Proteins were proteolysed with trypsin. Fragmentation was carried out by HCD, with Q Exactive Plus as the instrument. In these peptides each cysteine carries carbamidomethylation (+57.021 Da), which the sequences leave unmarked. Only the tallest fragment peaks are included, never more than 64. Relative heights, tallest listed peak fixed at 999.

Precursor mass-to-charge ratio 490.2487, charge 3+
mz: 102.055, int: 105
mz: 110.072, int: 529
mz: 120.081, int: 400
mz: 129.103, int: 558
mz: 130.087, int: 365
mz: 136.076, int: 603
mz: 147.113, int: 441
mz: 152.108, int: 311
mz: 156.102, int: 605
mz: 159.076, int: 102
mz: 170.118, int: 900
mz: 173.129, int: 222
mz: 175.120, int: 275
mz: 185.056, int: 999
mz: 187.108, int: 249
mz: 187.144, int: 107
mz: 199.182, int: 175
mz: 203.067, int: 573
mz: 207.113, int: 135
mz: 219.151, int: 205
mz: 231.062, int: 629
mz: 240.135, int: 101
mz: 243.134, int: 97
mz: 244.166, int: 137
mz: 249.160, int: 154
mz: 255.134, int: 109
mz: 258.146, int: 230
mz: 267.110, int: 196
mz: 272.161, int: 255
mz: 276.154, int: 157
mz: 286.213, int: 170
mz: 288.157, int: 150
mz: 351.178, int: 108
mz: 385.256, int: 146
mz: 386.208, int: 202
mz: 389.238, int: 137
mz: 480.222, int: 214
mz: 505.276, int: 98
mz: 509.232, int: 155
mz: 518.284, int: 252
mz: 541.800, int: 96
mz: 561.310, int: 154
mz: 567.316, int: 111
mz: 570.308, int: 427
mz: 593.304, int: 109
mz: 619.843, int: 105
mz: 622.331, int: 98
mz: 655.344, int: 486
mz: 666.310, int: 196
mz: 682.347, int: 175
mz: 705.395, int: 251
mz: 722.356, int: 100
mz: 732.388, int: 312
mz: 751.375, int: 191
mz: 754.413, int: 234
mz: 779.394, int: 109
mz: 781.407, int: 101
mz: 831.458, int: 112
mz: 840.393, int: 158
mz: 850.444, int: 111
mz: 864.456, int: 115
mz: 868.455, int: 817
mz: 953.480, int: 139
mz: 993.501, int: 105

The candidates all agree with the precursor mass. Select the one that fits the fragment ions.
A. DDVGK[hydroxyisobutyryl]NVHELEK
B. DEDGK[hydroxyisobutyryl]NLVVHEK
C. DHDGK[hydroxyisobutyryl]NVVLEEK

Answer: A
Tally of matched b and y ions: 11 for A, 3 for B and 3 for C.

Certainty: very likely, 90%
Peak identities: 868.46 [y7] | 231.06 [b2] | 203.07 [a2] | 129.10 [y1-H2O] | 110.07 [H immonium] | 655.34 [y5] | 147.11 [y1] | 570.31 [y9++] | 130.09 [y1-NH3] | 518.28 [y4] | 754.41 [y6] | 258.15 [y2-H2O] | 480.22 [internal-NVHE] | 386.21 [internal-GK[hydroxyisobutyryl]N] | 276.15 [y2] | 389.24 [y3] | 850.44 [y7-H2O] | 351.18 [internal-NVH] | 102.06 [E immonium] | 619.84 [y10++] | 541.80 [y8++]